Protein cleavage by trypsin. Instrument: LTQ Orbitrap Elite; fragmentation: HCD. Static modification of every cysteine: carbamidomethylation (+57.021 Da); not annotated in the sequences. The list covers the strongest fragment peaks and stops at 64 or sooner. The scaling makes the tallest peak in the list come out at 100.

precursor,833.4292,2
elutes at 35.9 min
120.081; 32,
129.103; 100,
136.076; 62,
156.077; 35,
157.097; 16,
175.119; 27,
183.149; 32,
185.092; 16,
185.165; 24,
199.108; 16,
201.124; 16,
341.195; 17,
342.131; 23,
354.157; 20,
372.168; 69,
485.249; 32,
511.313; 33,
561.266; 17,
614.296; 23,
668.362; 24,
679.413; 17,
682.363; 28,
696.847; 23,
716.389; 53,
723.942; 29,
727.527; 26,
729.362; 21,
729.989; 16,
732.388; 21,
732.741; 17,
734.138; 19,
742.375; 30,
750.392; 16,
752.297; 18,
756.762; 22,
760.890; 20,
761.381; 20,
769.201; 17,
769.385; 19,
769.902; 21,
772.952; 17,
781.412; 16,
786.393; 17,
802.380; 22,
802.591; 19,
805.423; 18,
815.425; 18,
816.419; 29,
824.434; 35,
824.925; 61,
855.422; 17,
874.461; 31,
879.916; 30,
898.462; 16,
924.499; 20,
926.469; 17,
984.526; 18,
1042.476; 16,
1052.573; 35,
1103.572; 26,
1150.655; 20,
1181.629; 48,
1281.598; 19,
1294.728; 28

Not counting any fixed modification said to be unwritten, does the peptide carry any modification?
No, there is none to report.

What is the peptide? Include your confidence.
1. FSHIEKEILNNHGK (prob. 0.90)

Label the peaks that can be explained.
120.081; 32 [immonium F],
129.103; 100 [y1-H2O],
136.076; 62 [?],
156.077; 35 [?],
157.097; 16 [?],
175.119; 27 [?],
183.149; 32 [?],
185.092; 16 [?],
185.165; 24 [?],
199.108; 16 [?],
201.124; 16 [?],
341.195; 17 [y3],
342.131; 23 [?],
354.157; 20 [b3-H2O],
372.168; 69 [b3],
485.249; 32 [b4],
511.313; 33 [?],
561.266; 17 [?],
614.296; 23 [b5],
668.362; 24 [?],
679.413; 17 [?],
682.363; 28 [y6],
696.847; 23 [?],
716.389; 53 [y12(2+)],
723.942; 29 [?],
727.527; 26 [?],
729.362; 21 [?],
729.989; 16 [?],
732.388; 21 [?],
732.741; 17 [?],
734.138; 19 [?],
742.375; 30 [b6],
750.392; 16 [?],
752.297; 18 [?],
756.762; 22 [?],
760.890; 20 [?],
761.381; 20 [?],
769.201; 17 [?],
769.385; 19 [?],
769.902; 21 [?],
772.952; 17 [?],
781.412; 16 [?],
786.393; 17 [?],
802.380; 22 [?],
802.591; 19 [?],
805.423; 18 [?],
815.425; 18 [?],
816.419; 29 [?],
824.434; 35 [p-H2O(2+)],
824.925; 61 [p-NH3(2+)],
855.422; 17 [?],
874.461; 31 [?],
879.916; 30 [?],
898.462; 16 [?],
924.499; 20 [y8],
926.469; 17 [?],
984.526; 18 [b8],
1042.476; 16 [?],
1052.573; 35 [y9],
1103.572; 26 [?],
1150.655; 20 [?],
1181.629; 48 [y10],
1281.598; 19 [?],
1294.728; 28 [y11]

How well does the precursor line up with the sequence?
Computed m/z 833.4390, giving -11.8 ppm error.

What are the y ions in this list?
y3, y6, y8, y9, y10, y11 and y12.

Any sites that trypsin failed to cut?
The peptide has 1, after K6.

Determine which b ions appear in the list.
b3, b4, b5, b6 and b8.